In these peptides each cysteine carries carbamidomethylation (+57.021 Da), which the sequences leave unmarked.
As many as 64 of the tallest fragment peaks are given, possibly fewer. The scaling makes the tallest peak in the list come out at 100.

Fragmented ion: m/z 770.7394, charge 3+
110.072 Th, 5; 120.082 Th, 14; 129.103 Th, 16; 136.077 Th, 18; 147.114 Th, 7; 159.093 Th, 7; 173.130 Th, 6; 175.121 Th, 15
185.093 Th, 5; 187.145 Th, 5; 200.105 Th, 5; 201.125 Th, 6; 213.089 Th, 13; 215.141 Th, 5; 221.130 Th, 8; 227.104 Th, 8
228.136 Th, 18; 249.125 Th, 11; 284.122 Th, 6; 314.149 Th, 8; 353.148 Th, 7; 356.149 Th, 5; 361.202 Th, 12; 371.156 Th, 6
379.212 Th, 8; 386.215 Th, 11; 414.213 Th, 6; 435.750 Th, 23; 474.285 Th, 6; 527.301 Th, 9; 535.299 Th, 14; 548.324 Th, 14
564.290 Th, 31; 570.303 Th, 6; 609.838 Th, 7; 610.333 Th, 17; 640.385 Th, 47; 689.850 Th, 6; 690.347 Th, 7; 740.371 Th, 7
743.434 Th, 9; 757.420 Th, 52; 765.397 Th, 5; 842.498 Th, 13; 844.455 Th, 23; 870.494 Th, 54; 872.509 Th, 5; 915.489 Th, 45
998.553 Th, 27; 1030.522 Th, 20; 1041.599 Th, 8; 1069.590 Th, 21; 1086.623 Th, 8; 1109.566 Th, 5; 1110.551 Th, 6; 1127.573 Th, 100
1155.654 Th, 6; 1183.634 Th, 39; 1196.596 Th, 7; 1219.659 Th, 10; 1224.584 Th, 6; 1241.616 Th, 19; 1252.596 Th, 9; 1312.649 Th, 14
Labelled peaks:
ion	m/z
y1 +R	175.121
y2 +W	361.202
y3 +L	474.285
y5 +PW	757.420
y5^2	379.212
y6 +S	844.455
y7 +A	915.489
y8 +D	1030.522
y9 +P	1127.573
y9^2	564.290
y10 +N	1241.616
y11 +A	1312.649
b3 +RQE	414.213
b4 +L	527.301
b5 +L	640.385
b6^2 +M	386.215
b7 +V	870.494
b7^2	435.750
b8 +Q	998.553
b9 +A	1069.590
b9^2	535.299
b10 +N	1183.634
y9-H2O	1109.566
y9-NH3	1110.551
y10-NH3	1224.584
b12-NH3^2	689.850
a7	842.498
a9	1041.599
internal SP	185.093
internal QA	200.105
internal PD	213.089
internal VQ	228.136
internal QAN	314.149
Imm-W	159.093
b12-NH3^2 isotope	690.347
Sequences that fit:
#1 RQELLMVQANPDASPWLWR | very high
Elemental formula: C104H160N30O28S | Mass error: +9.7 ppm | Protein match: Tubby-related protein 2 (TULP2, O00295) | Position in protein: 40-58 | Observed mass: 2309.196 Da

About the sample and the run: Material from Homo sapiens was analysed. The peptides come from proteins digested with trypsin. The fragments were produced by HCD.